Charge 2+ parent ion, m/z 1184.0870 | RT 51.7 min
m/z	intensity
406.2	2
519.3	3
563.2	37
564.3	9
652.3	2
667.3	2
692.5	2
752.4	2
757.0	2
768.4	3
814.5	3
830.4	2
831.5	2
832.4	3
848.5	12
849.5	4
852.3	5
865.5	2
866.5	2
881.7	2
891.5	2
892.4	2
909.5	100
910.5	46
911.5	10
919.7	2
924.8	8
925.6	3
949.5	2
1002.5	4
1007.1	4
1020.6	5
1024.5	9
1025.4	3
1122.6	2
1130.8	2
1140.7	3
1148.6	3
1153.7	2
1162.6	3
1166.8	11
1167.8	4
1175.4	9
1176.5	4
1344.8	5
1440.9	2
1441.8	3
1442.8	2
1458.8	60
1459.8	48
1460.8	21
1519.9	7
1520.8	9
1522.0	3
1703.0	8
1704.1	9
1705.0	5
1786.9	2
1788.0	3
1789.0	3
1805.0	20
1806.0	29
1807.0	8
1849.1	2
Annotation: 909.5 [y8], 1024.5 [y9], 1519.9 [y14], 1805.0 [y17], 563.2 [b5], 848.5 [b8], 1458.8 [b14], 891.5 [y8-H2O], 1786.9 [y17-H2O], 1788.0 [y17-NH3], 830.4 [b8-H2O], 831.5 [b8-NH3], 1440.9 [b14-H2O], 1441.8 [b14-NH3], 1175.4 [precursor-H2O++], 564.3 [b5 13C], 849.5 [b8 13C], 910.5 [y8 13C], 1025.4 [y9 13C], 1442.8 [b14-NH3 13C], 1459.8 [b14 13C], 1789.0 [y17-NH3 13C]
Call: HRGPDGVEPLATLN[+0.9840]GTLC[+57.0215]AMTR
Reliability: strong, 90%
PTMs: deamidation on N14 and carbamidomethylation on C18 | Elemental formula: C98H163N31O33S2 | Theoretical neutral mass: 2366.1471 Da | Mass error: +5.2 ppm | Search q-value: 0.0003 | Taxon: Cutibacterium granulosum | Order taken from the database: H1-D5, G6-E8, P9-L13, G15-R22

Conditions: Origin (species): Cutibacterium granulosum DSM 20700. The peptides result from digestion with trypsin. Precursors were fragmented using CID; instrument: Orbitrap Fusion Lumos. Expect fragment mass errors of up to 0.5 m/z.